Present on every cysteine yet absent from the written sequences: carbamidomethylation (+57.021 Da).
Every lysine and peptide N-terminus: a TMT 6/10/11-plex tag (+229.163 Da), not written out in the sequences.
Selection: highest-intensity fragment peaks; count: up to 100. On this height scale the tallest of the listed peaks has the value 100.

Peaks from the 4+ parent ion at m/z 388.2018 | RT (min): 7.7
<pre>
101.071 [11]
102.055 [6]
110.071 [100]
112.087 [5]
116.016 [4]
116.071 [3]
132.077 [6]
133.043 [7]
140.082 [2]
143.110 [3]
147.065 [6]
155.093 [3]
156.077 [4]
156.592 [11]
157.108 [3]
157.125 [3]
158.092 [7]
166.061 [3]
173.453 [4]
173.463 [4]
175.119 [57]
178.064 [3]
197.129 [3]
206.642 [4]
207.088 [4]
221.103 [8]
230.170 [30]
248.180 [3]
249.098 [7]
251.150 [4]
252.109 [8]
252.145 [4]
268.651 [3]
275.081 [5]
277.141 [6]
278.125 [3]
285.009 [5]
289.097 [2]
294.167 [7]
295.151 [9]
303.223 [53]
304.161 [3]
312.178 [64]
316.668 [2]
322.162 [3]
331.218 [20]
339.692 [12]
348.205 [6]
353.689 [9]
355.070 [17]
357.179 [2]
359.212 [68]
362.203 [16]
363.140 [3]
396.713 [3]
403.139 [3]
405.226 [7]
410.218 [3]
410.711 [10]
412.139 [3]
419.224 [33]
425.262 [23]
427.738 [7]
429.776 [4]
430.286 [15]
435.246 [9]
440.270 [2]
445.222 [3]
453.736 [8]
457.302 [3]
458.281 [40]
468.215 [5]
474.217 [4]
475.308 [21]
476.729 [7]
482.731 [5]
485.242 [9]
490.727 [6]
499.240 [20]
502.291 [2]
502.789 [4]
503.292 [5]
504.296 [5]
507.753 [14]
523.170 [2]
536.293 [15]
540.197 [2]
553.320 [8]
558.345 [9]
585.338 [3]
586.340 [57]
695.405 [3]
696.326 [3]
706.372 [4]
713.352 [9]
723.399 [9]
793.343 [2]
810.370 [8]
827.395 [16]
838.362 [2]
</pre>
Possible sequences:
1) EVQHNCQLHR (almost certain)
Mods: only the fixed ones
Elemental formula: C61[13C]4H105N22[15N]O19S
Monoisotopic mass: 1548.7782 Da
Precursor mass error: -0.1 ppm
Cleavages seen: 9 of 9
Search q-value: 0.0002
Protein's organism: Homo sapiens
Precursor neutral mass: 1548.778 Da
Stretches of unproven order: none
Annotated peaks:
175.119,y1+
312.178,y2+
156.592,y2++
425.262,y3+
553.320,y4+
713.352,y5+
357.179,y5++
827.395,y6+
482.731,y7++
359.212,b1+
458.281,b2+
586.340,b3+
723.399,b4+
362.203,b4++
419.224,b5++
499.240,b6++
157.108,y1-H2O+
158.092,y1-NH3+
294.167,y2-H2O+
295.151,y2-NH3+
536.293,y4-NH3+
268.651,y4-NH3++
696.326,y5-NH3+
810.370,y6-NH3+
474.217,y7-NH3++
440.270,b2-H2O+
706.372,b4-NH3+
353.689,b4-NH3++
410.218,b5-H2O++
410.711,b5-NH3++
490.727,b6-NH3++
331.218,a1+
430.286,a2+
558.345,a3+
695.405,a4+
251.150,LH internal
252.109,HN internal
275.081,NC internal
289.097,CQ internal
403.139,NCQ internal
412.139,HNC internal
540.197,QHNC internal
101.071,Imm-Q
102.055,Imm-E
110.071,Imm-H
112.087,Imm-R-NH3
133.043,Imm-C(cam)
230.170,cleaved tag

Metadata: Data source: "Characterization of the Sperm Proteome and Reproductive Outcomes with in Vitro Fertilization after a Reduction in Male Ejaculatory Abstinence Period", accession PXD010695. The sample derives from Homo sapiens. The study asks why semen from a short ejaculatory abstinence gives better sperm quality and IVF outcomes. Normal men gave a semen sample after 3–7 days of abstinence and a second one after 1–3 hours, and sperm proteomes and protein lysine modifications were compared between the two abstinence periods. Sample details: material: sperm from semen; clinical group: normal. The protease used was trypsin. Which instrument and fragmentation? Orbitrap Fusion and HCD.